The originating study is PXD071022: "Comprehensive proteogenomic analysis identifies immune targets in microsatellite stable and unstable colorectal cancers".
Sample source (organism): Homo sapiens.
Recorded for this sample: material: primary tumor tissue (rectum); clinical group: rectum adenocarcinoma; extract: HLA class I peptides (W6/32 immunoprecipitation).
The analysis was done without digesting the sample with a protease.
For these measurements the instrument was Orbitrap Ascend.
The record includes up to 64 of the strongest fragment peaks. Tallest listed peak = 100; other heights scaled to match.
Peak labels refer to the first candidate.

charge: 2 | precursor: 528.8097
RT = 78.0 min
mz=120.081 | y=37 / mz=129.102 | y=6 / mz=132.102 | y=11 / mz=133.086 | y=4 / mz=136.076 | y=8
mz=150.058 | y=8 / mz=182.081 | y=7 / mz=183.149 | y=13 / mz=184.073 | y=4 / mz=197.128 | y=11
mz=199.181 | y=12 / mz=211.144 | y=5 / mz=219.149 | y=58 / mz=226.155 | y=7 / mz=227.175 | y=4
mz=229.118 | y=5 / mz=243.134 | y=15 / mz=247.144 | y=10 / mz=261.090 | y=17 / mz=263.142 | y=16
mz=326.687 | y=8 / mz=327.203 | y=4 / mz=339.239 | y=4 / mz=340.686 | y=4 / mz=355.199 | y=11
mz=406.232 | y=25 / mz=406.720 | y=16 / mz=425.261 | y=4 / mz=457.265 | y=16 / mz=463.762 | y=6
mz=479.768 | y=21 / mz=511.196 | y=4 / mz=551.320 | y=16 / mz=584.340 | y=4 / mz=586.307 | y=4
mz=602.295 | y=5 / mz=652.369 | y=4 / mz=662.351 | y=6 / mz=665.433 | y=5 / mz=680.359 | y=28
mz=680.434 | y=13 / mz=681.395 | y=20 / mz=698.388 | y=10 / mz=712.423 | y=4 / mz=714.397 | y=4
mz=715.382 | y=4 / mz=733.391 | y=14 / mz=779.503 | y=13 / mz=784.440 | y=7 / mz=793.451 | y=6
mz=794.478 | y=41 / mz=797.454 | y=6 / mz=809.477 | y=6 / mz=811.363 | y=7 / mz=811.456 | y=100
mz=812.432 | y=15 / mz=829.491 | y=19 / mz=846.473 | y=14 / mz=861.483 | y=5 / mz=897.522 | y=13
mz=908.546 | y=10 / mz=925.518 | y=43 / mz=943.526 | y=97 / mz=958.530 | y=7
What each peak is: 132.10 y1, 183.15 a2, 211.14 b2, 263.14 y2, 339.24 internal PIK, 665.43 b6, 681.40 internal PIKNVE, 715.38 y6-H2O, 733.39 y6, 794.48 b7, 846.47 y7, 897.52 a8, 925.52 b8, 943.53 y8
Peptide: IPIKNVEML
Posterior probability: 99%
Theoretical neutral mass: 1055.6049 Da; Precursor mass error: -0.1 ppm; Matched intensity: 32%; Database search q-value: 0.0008; Protein: Hephaestin (HEPH, Q9BQS7); Precursor neutral mass: 1055.605 Da; Residues whose order the peaks leave open: K4-V6
Apparently also in the isolation window: VFPKEPVEL, charge 2, m/z 529.30; its peaks: 247.14 b2, 457.27 y4, 586.31 y5, 698.39 b6, 714.40 y6, 797.45 b7, 811.46 y7